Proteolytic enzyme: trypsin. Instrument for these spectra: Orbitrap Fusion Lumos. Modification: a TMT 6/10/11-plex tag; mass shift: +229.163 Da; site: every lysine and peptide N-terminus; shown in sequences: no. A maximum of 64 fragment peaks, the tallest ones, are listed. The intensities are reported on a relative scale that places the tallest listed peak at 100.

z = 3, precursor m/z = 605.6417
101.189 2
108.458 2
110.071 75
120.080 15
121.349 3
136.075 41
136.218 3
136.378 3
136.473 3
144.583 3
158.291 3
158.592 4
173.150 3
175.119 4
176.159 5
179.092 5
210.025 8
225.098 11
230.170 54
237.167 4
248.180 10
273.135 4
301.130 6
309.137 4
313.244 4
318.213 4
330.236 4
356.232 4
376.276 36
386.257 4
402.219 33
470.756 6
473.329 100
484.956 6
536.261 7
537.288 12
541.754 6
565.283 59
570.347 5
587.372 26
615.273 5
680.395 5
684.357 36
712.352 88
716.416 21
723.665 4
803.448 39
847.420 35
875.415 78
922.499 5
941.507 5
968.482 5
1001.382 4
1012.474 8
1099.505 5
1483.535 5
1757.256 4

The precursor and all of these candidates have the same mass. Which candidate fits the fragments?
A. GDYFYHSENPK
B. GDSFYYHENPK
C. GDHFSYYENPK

A
Matching b and y ions: 13 for A, 7 for B and 8 for C.

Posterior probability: 99%
Identified fragments: y1 (376.276), y2 (473.329), y2(2+) (237.167), y3 (587.372), y4 (716.416), y5 (803.448), y6(2+) (470.756), b2 (402.219), b3 (565.283), b4 (712.352), b5 (875.415), b6 (1012.474), b7 (1099.505), y3-17 (570.347), y6-18 (922.499), a3 (537.288), a4 (684.357), a5 (847.420), int. HS (225.098), int. YH-28 (273.135), int. YH (301.130), imm. H (110.071), imm. F (120.080), imm. Y (136.075), whole tag (230.170)